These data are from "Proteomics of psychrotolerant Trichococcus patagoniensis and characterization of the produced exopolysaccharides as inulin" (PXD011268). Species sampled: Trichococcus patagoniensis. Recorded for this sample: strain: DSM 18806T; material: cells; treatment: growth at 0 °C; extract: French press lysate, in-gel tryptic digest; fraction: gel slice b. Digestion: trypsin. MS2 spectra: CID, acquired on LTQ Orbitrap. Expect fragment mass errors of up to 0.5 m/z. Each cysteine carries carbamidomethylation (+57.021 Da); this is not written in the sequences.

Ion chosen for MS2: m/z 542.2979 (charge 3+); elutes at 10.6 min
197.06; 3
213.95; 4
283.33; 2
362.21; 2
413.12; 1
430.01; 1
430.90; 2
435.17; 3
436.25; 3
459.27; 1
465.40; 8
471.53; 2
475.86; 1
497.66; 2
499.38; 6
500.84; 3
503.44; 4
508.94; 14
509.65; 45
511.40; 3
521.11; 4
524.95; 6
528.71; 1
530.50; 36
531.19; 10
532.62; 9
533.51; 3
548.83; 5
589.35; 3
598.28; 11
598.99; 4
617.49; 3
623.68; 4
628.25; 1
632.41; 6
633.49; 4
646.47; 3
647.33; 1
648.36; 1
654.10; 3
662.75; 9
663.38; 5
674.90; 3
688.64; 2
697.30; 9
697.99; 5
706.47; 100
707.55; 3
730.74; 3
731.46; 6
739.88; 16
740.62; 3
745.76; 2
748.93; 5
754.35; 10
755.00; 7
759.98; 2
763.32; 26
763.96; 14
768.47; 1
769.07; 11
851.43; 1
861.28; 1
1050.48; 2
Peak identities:
499.38 y(8)++
548.83 y(9)++
598.28 y(10)++
662.75 y(11)++
706.47 y(12)++
763.32 y(13)++
509.65 y(13)+++
213.95 b(2)
632.41 b(11)++
739.88 b(13)++
697.30 y(12)-H2O++
465.40 y(12)-H2O+++
754.35 y(13)-H2O++
197.06 b(2)-NH3
Top candidate: VNSEVVHINRDSKK - 0.99
Calculated monoisotopic mass: 1623.8693 Da
Explained intensity: 54%
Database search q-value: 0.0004
Protein's organism: Trichococcus patagoniensis
Neutral mass: 1623.872 Da
Stretches of unproven order: H7-D11, S12-K13